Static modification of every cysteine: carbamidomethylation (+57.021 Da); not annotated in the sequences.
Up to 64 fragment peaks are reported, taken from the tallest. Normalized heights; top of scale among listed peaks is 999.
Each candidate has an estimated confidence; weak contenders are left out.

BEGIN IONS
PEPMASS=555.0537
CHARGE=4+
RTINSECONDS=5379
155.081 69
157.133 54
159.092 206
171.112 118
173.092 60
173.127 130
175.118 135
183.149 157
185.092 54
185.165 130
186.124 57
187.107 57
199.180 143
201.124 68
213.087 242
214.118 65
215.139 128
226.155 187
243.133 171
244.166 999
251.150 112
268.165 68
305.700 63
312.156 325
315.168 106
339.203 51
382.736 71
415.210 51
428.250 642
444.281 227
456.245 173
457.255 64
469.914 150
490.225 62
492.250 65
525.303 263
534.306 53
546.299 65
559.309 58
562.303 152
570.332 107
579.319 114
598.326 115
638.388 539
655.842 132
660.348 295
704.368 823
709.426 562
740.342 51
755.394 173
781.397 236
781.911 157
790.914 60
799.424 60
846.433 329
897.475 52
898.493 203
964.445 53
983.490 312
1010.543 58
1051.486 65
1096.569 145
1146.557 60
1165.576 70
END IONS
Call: KEIGPLATPDVLHWTDSLPK (99%)
Theoretical neutral mass: 2216.1841 Da | Intensity explained: 72% | Bonds covered: 13 of 19 | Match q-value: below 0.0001 | Protein's organism: Escherichia coli | Order taken from the database: K1-G4, W14-T15, S17-L18, P19-K20
Peak annotations: GP internal = 155.081, immonium W = 159.092, IG internal = 171.112, AT internal = 173.092, SL-CO internal = 173.127, PD-CO internal = 185.092, SL internal = 201.124, PD internal = 213.087, EI-CO internal = 215.139, y2-H2O = 226.155, EI internal = 243.133, y2 = 244.166, LH internal = 251.150, IGP internal = 268.165, PDV internal = 312.156, GPLA internal = 339.203, y7-NH3++ = 415.210, b4 = 428.250, y4 = 444.281, y12+++ = 469.914, y8++ = 492.250, b5 = 525.303, y5 = 559.309, PDVLH internal = 562.303, y10++ = 598.326, b6 = 638.388, y11++ = 655.842, y12++ = 704.368, b7 = 709.426, y14-H2O++ = 781.397, y7 = 846.433, y8 = 983.490, y9 = 1096.569

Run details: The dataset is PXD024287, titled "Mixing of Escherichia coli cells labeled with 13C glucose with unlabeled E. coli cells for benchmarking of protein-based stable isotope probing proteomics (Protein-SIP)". The origin of the sample is Escherichia coli. Sample conditions: strain: K-12; material: cell pellet; medium: M9 minimal medium with glucose. The proteins underwent trypsin digestion. Instrument: Q Exactive Plus; fragmentation: HCD.